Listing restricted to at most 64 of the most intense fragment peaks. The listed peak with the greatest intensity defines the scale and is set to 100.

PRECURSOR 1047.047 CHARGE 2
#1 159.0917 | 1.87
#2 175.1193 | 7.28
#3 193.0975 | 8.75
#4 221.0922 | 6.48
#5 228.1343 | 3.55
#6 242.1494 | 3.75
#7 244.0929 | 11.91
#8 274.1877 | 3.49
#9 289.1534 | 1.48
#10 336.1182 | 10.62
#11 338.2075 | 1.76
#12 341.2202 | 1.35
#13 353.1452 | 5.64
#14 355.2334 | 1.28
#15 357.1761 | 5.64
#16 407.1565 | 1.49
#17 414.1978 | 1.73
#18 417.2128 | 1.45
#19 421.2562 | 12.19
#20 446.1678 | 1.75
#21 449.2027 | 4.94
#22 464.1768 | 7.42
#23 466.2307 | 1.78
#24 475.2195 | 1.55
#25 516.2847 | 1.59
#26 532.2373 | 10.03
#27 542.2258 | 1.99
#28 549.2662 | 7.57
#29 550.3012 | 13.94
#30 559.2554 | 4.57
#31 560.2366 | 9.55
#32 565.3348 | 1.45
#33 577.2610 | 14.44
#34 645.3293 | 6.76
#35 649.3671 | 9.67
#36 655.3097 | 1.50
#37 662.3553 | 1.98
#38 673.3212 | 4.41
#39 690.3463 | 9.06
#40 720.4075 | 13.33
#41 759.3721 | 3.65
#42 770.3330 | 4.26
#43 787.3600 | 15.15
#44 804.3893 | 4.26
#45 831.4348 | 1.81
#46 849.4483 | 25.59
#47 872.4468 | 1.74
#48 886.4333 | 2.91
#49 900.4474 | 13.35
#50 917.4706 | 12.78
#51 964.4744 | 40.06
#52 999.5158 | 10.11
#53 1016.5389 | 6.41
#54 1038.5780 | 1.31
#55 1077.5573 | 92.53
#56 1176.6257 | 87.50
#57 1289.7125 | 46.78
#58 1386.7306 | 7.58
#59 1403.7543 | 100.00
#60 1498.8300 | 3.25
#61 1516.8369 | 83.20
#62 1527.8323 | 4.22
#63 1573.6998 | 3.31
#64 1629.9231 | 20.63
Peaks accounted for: y(1) +R at 175.12, y(2) +V at 274.19, y(3) +F at 421.26, y(4) +E at 550.30, y(5) +V at 649.37, y(6) +A at 720.41, y(7) +E at 849.45, y(8) +D at 964.47, y(9) +L at 1077.56, y(10) +V at 1176.63, y(11) +L at 1289.71, y(12) +N at 1403.75, y(13) +L at 1516.84, y(14) +L at 1629.92, b(2) +GY at 221.09, b(3) +D at 336.12, b(4) +Q at 464.18, b(5) +L at 577.26, b(6) +L at 690.35, b(7) +N at 804.39, b(8) +L at 917.47, b(9) +V at 1016.54, y(7)-H2O at 831.43, y(12)-NH3 at 1386.73, y(13)-H2O at 1498.83, b(4)-H2O at 446.17, b(5)-H2O at 559.26, b(5)-NH3 at 560.24, b(6)-NH3 at 673.32, b(7)-NH3 at 787.36, b(8)-NH3 at 900.45, b(9)-NH3 at 999.52, a(2) at 193.10, a(5) at 549.27, a(6) at 662.36, LN internal at 228.13, QL internal at 242.15, DQ internal at 244.09, LLN internal at 341.22, QLL internal at 355.23, DQL internal at 357.18, YDQ internal at 407.16
Rank 1: GYDQLLNLVLDEAVEFVR, almost certain, 99%
Modifications: none
Chemical formula: C95H149N23O30
Calculated mass: 2092.0841 Da
Share of listed intensity explained: 92%
Bond coverage: 16 of 17
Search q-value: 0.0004
Protein match: Sm-like protein LSM7 (LSM7, Q9SI54)
Observed mass: 2092.079 Da
Residues the ladder does not order: G1-Y2

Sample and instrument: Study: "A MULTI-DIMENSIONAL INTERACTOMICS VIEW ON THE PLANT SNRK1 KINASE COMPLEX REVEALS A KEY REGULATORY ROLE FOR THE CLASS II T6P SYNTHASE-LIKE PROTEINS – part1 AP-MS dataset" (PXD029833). Species: Arabidopsis thaliana. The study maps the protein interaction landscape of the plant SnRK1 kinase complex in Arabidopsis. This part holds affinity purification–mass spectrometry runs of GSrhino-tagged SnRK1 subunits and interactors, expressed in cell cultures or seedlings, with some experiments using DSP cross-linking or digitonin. Digested with trypsin.